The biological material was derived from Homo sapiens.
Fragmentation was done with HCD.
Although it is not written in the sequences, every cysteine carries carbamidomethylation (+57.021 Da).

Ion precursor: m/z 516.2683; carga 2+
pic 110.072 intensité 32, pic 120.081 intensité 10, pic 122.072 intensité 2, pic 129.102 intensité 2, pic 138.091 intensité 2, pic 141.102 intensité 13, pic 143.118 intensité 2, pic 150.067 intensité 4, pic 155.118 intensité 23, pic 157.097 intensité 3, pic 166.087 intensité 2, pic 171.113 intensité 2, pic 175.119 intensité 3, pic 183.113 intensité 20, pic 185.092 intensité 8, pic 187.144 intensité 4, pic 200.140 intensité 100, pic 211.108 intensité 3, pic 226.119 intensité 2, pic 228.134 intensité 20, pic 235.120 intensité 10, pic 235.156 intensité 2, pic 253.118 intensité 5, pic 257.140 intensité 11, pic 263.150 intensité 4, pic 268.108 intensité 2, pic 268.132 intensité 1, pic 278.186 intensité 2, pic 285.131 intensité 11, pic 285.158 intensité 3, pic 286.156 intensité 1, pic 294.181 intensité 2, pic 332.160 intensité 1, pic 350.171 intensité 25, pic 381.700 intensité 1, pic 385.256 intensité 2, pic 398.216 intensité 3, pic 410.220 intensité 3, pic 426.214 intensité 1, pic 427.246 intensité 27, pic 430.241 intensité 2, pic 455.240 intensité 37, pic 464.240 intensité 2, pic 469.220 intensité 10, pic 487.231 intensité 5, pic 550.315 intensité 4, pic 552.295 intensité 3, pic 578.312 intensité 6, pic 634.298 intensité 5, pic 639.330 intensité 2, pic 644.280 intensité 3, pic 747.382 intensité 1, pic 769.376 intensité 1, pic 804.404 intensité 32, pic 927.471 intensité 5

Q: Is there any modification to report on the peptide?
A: The answer is no.

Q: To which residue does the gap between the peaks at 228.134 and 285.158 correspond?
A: Observed 57.024, residue mass 57.021, matched to glycine (G).

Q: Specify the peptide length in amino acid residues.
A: Peptide length = 9 residues.

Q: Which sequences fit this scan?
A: {"NIGIFHPSF": 0.99}

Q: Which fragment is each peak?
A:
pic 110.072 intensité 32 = Imm-H, pic 120.081 intensité 10 = Imm-F, pic 122.072 intensité 2 = ?, pic 129.102 intensité 2 = ?, pic 138.091 intensité 2 = ?, pic 141.102 intensité 13 = ?, pic 143.118 intensité 2 = int IG-CO, pic 150.067 intensité 4 = ?, pic 155.118 intensité 23 = ?, pic 157.097 intensité 3 = int PS-CO, pic 166.087 intensité 2 = y1, pic 171.113 intensité 2 = int IG, pic 175.119 intensité 3 = ?, pic 183.113 intensité 20 = ?, pic 185.092 intensité 8 = int PS, pic 187.144 intensité 4 = ?, pic 200.140 intensité 100 = a2, pic 211.108 intensité 3 = b2-NH3, pic 226.119 intensité 2 = ?, pic 228.134 intensité 20 = b2, pic 235.120 intensité 10 = int HP, pic 235.156 intensité 2 = ?, pic 253.118 intensité 5 = y2, pic 257.140 intensité 11 = ?, pic 263.150 intensité 4 = ?, pic 268.108 intensité 2 = ?, pic 268.132 intensité 1 = b3-NH3, pic 278.186 intensité 2 = ?, pic 285.131 intensité 11 = ?, pic 285.158 intensité 3 = b3, pic 286.156 intensité 1 = ?, pic 294.181 intensité 2 = ?, pic 332.160 intensité 1 = y3-H2O, pic 350.171 intensité 25 = y3, pic 381.700 intensité 1 = b7-NH3++, pic 385.256 intensité 2 = ?, pic 398.216 intensité 3 = int IFH, pic 410.220 intensité 3 = ?, pic 426.214 intensité 1 = ?, pic 427.246 intensité 27 = ?, pic 430.241 intensité 2 = ?, pic 455.240 intensité 37 = int GIFH, pic 464.240 intensité 2 = ?, pic 469.220 intensité 10 = y4-H2O, pic 487.231 intensité 5 = y4, pic 550.315 intensité 4 = ?, pic 552.295 intensité 3 = ?, pic 578.312 intensité 6 = ?, pic 634.298 intensité 5 = y5, pic 639.330 intensité 2 = ?, pic 644.280 intensité 3 = ?, pic 747.382 intensité 1 = y6, pic 769.376 intensité 1 = ?, pic 804.404 intensité 32 = y7, pic 927.471 intensité 5 = ?

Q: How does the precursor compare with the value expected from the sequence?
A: With a calculated m/z of 516.2691, the error comes to -1.5 ppm.

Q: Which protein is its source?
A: 1-acylglycerol-3-phosphate O-acyltransferase PNPLA3 (PNPLA3, Q9NST1), residues 80 to 88.

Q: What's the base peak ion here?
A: That's a2 at m/z 200.140, in other words the first 2 residues (NI), charge 1+, minus CO.

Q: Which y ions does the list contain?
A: y1, y2, y3, y4, y5, y6 and y7.